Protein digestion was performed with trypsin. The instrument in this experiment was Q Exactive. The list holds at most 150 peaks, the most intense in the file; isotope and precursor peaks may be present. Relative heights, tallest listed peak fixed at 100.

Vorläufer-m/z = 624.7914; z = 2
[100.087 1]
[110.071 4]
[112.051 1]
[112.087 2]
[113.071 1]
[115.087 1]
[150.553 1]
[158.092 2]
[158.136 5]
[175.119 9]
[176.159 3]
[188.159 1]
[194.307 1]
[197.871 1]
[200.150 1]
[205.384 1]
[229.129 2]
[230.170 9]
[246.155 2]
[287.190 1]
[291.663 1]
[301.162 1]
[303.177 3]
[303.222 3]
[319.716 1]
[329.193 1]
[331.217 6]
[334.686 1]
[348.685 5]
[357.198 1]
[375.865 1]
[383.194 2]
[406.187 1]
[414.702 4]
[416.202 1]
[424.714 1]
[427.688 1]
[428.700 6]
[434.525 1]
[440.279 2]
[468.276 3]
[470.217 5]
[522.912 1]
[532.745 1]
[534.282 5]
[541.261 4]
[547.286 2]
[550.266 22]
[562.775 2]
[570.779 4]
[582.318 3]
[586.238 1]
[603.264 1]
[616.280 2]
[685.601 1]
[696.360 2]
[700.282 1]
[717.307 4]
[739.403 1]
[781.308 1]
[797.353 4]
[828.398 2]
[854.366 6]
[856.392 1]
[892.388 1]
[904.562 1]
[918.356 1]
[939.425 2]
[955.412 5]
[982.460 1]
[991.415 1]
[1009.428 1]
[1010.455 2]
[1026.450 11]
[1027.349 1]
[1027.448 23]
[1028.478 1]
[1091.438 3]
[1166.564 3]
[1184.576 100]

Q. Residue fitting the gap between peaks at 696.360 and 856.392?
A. The peaks are 160.032 apart, matching cysteine (C) with carbamidomethylation with residue mass 160.031.

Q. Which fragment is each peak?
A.
175.119 y1 +R
246.155 y2 +A
781.308 y6
918.356 y7 +H
331.217 b1 +(+229.16)-T
468.276 b2 +H
582.318 b3 +N
696.360 b4 +N
348.685 b4++
856.392 b5 +C(+57.02)
428.700 b5++
158.092 y1-NH3
229.129 y2-NH3
329.193 y3-CH4SO
603.264 y5-CH4SO
717.307 y6-CH4SO
854.366 y7-CH4SO
939.425 b6-CH4SO
303.222 a1
440.279 a2
828.398 a5
616.280 prec-NH3++
110.071 immonium H
112.087 immonium R-NH3
230.170 intact tag

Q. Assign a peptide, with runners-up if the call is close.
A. (+229.16)-THNNC(+57.02)M(+15.99)AR [99%]

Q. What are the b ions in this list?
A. b1, b2, b3, b4 and b5.